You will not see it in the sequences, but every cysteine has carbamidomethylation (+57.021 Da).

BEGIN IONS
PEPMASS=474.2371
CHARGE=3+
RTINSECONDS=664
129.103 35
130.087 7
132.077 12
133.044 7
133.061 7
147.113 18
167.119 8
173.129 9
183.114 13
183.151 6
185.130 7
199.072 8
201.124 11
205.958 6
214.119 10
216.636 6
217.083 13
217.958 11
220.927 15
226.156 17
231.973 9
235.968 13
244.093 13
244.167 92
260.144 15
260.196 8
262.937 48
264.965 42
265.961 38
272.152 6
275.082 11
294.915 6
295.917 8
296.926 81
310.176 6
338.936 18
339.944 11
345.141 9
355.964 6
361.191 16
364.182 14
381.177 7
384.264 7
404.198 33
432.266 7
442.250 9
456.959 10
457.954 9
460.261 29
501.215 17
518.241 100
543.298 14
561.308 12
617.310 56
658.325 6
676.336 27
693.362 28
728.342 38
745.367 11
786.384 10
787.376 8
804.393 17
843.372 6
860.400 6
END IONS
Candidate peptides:
- KMTVTDQVNCPK 0.99
Mods: only the fixed ones; Chemical formula: C58H101N17O20S2; Share of listed intensity explained: 61%; Backbone bonds with an ion: 10 of 11; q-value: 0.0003; Protein: Apolipoprotein D (APOD, P05090); Residues: 176-187; Order not fixed by the main ion series: K1-M2
Ions assigned: 129.103 = y1-H2O, 130.087 = y1-NH3, 133.044 = imm C(cam), 147.113 = y1, 173.129 = internal-TV-CO, 183.114 = internal-TV-H2O, 199.072 = internal-TD-H2O, 201.124 = internal-TV, 214.119 = internal-VN, 217.083 = internal-TD, 226.156 = y2-H2O, 244.093 = internal-DQ, 244.167 = y2, 260.144 = b2, 272.152 = b5-H2O++, 275.082 = internal-NC, 345.141 = internal-TDQ, 361.191 = b3, 404.198 = y3, 432.266 = a4, 442.250 = b4-H2O, 460.261 = b4, 501.215 = y4-NH3, 518.241 = y4, 543.298 = b5-H2O, 561.308 = b5, 617.310 = y5, 658.325 = b6-H2O, 676.336 = b6, 728.342 = y6-NH3, 745.367 = y6, 786.384 = b7-H2O, 787.376 = b7-NH3, 804.393 = b7, 843.372 = y7-NH3, 860.400 = y7

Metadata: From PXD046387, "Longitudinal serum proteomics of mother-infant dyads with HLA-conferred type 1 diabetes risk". Sample organism: Homo sapiens. Digestion: trypsin. MS2 spectra: HCD, acquired on Q Exactive HF.